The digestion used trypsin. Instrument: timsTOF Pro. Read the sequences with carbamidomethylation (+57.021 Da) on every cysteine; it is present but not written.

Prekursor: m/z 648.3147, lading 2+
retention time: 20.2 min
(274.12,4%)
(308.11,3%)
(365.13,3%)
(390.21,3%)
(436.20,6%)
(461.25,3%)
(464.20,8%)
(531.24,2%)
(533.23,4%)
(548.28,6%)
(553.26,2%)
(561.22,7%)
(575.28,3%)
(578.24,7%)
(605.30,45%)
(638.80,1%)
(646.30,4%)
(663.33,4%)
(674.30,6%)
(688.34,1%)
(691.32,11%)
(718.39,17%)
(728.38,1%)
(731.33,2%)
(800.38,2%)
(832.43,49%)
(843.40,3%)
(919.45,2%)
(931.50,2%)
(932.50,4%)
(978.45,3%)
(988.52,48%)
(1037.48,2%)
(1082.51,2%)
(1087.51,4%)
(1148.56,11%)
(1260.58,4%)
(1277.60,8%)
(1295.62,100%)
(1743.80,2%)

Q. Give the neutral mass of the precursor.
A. 1294.615 Da = 2 × (m/z − 1.00728).

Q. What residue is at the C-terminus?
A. It is arginine (R).

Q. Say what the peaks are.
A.
390.21: y4
461.25: y5
548.28: y6
605.30: y7
718.39: y8
832.43: y9
931.50: y10
988.52: y11
1148.56: y12
308.11: b2
365.13: b3
464.20: b4
578.24: b5
691.32: b6
561.22: b5-NH3
674.30: b6-NH3
731.33: b7-NH3
436.20: a4
663.33: a6
1295.62: precursor

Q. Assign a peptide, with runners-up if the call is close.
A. FCGVNLGSAASGR [99%]

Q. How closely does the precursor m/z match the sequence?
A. Theory gives m/z 648.3117; the error is then +4.6 ppm.

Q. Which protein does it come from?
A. Eukaryotic translation elongation factor 1 epsilon-1 (AM587_10009491, W2NAA5), residues 20 to 32.

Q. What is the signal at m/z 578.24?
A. The ion b5 gives the peak at m/z 578.24; it corresponds to the first 5 residues (FCGVN), charge 1+.

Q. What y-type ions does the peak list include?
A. y4, y5, y6, y7, y8, y9, y10, y11 and y12.